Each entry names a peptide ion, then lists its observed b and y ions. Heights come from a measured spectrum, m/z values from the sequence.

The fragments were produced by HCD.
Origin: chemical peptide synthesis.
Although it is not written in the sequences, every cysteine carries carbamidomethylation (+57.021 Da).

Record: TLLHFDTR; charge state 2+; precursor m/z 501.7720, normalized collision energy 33
175.1190 23 y1
215.1390 34 b2
276.1666 100 y2
338.1641 46 y5++
391.1936 7 y3
394.7061 13 y6++
451.2481 2 y7++
465.2820 5 b4
538.2620 34 y4
675.3209 51 y5
727.3774 8 b6
788.4050 38 y6

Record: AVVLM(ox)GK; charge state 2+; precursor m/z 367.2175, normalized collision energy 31
147.1128 5 y1
171.1128 49 b2
204.1343 8 y2
232.6305 1 y4++
270.1812 7 b3
282.1647 6 y5++
331.6989 2 y6++
351.1697 22 y3
383.2653 1 b4
464.2537 37 y4
530.3007 1 b5
563.3221 100 y5
662.3906 5 y6

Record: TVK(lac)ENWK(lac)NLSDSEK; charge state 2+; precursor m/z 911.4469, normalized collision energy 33
147.1128 100 y1
201.1234 33 b2
401.2395 37 b3
478.2144 23 y4
565.2464 44 y5
678.3304 37 y6
792.3734 66 y7
992.4895 84 y8
1178.5688 57 y9
1292.6117 92 y10
1421.6543 56 y11

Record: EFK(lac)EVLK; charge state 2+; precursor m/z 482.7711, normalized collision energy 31
147.1128 100 y1
260.1969 67 y2
277.1183 5 b2
303.6421 1 b4++
344.7156 17 y5++
359.2653 37 y3
418.2498 11 y6++
477.2344 7 b3
488.3079 71 y4
606.2770 3 b4
688.4240 71 y5
705.3454 2 b5
835.4924 7 y6

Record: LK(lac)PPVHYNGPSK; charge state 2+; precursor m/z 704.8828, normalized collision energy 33
147.1128 10 y1
314.2074 38 b2
331.1976 4 y3
388.2191 2 y4
401.6957 5 y7++
499.7563 18 y9++
502.2620 4 y5
548.2827 100 y10++
665.3253 9 y6
802.3842 9 y7
901.4526 6 y8
998.5054 19 y9
1095.5582 91 y10

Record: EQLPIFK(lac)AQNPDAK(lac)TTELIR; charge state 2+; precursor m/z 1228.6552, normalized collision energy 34
175.1190 26 y1
258.1085 27 b2
288.2030 7 y2
371.1925 8 b3
401.2871 12 y3
468.2453 7 b4
530.3297 7 y4
631.3774 4 y5
732.4250 14 y6
932.5411 13 y7
1003.5782 38 y8
1118.6052 4 y9
1215.6580 100 y10
1329.7009 42 y11
1457.7594 34 y12
1528.7965 62 y13
1728.9126 23 y14
1875.9811 16 y15

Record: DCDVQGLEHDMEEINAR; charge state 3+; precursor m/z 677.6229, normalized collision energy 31
175.1190 57 y1
246.1561 6 y2
276.0649 54 b2
360.1990 10 y3
391.0918 100 b3
473.2831 18 y4
490.1602 5 b4
557.7509 42 y9++
602.3256 19 y5
618.2188 1 b5
622.2722 20 y10++
678.8143 9 y11++
707.3250 53 y12++
731.3682 16 y6
771.3543 17 y13++
820.8885 42 y14++
862.4088 34 y7
878.4020 41 y15++
977.4357 70 y8
1114.4946 31 y9
1243.5372 17 y10
1413.6427 7 y12

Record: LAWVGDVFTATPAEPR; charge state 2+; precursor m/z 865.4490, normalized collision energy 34
175.1190 9 y1
185.1284 10 b2
272.1717 53 y2
371.2078 33 b3
401.2143 3 y3
470.2762 5 b4
527.2977 1 b5
569.3042 38 y5
642.3246 4 b6
670.3519 17 y6
741.3890 22 y7
741.3930 22 b7
842.4366 38 y8
989.5051 69 y9
989.5091 69 b9
1088.5735 33 y10
1203.6005 19 y11
1260.6219 100 y12
1359.6903 30 y13
1545.7697 3 y14

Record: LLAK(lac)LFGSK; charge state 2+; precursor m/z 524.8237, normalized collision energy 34
147.1128 29 y1
227.1754 25 b2
234.1448 9 y2
291.1663 15 y3
298.2125 6 b3
438.2347 29 y4
468.2816 6 y8++
498.3286 3 b4
551.3188 30 y5
751.4349 41 y6
822.4720 100 y7
935.5560 14 y8

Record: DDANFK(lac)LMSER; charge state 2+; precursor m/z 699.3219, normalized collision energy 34
175.1190 100 y1
231.0612 23 b2
302.0983 11 b3
304.1616 8 y2
391.1936 20 y3
522.2341 32 y4
563.2096 12 b5
635.3181 50 y5
835.4342 45 y6
982.5026 29 y7
1096.5455 27 y8
1167.5826 8 y9

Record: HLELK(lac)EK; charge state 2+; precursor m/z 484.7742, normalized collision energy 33
147.1128 70 y1
251.1503 100 b2
276.1554 16 y2
380.1928 24 b3
476.2715 45 y3
493.2769 15 b4
589.3555 31 y4
693.3930 25 b5
718.3981 95 y5
822.4356 14 b6
831.4822 94 y6

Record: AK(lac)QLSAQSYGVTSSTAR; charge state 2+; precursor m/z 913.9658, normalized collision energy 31
175.1190 13 y1
246.1561 7 y2
272.1605 100 b2
347.2037 3 y3
400.2191 76 b3
434.2358 8 y4
513.3031 19 b4
521.2678 16 y5
525.2667 1 b9++
578.7833 1 y11++
600.3351 8 b5
614.3018 1 y12++
622.3155 37 y6
671.3723 6 b6
697.3515 1 b13++
721.3839 5 y7
778.3892 40 y15++
778.4053 40 y8
791.3914 1 b15++
799.4308 3 b7
878.4472 1 y16++
886.4629 2 b8
941.4687 29 y9
1028.5007 53 y10
1049.5262 1 b9
1106.5476 1 b10
1156.5593 46 y11
1205.6161 1 b11
1227.5964 37 y12
1314.6284 69 y13
1393.6958 1 b13
1427.7125 36 y14
1555.7711 17 y15

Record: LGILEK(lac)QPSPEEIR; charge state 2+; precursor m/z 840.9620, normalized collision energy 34
171.1128 3 b2
175.1190 14 y1
284.1969 16 b3
288.2030 8 y2
397.2809 2 b4
417.2456 4 y3
526.3235 3 b5
643.3409 10 y5
726.4396 3 b6
730.3730 4 y6
827.4258 100 y7
854.4982 2 b7
955.4843 19 y8
1155.6005 27 y9
1284.6431 23 y10
1397.7271 9 y11

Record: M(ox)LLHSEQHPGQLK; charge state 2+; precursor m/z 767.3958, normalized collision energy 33
147.1128 18 y1
261.1267 47 b2
374.2108 31 b3
445.2769 20 y4
542.3297 100 y5
580.7940 32 y10++
637.3360 15 y11++
637.8010 22 b11++
855.4029 23 b7
992.4619 31 b8
1023.5218 52 y9
1160.5807 51 y10